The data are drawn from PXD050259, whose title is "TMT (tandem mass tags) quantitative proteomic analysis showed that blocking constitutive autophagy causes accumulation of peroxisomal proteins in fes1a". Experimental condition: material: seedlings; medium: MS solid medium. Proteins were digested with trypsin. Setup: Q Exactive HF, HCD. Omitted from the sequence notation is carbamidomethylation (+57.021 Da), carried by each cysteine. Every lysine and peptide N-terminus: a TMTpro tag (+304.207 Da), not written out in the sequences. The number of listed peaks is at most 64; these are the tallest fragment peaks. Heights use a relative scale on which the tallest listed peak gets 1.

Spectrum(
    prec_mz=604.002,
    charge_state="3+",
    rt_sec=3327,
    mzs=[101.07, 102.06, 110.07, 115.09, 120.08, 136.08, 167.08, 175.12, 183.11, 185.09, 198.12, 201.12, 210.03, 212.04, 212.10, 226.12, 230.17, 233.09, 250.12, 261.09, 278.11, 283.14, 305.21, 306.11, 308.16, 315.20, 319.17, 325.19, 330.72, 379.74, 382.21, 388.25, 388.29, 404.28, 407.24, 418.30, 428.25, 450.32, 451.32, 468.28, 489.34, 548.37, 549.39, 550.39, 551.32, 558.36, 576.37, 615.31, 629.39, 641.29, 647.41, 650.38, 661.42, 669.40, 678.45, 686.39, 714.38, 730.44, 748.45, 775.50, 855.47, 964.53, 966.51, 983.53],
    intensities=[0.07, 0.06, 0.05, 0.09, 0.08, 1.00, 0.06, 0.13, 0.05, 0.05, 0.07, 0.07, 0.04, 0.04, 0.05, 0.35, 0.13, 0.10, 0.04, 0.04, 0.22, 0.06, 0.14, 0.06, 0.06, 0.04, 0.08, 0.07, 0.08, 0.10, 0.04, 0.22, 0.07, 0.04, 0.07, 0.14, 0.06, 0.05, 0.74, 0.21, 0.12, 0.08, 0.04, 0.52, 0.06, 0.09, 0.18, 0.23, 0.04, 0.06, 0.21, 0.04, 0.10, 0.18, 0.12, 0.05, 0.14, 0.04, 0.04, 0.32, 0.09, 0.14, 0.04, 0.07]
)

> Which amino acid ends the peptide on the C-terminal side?
That is arginine (R).

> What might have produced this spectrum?
  YM[Oxidation]VIQGEPNAVIR	near certain

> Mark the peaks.
101.07: imm Q; 102.06: imm E; 136.08: imm Y; 175.12: y1; 283.14: internal-PNA; 305.21: cleaved tag; 382.21: internal-PNAV; 468.28: b1; 551.32: b2-CH4SO; 615.31: b2; 650.38: b3-CH4SO; 669.40: y6; 686.39: a3; 714.38: b3; 855.47: y8; 966.51: y9-NH3; 983.53: y9

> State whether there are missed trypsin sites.
None.

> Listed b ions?
b1, b2 and b3.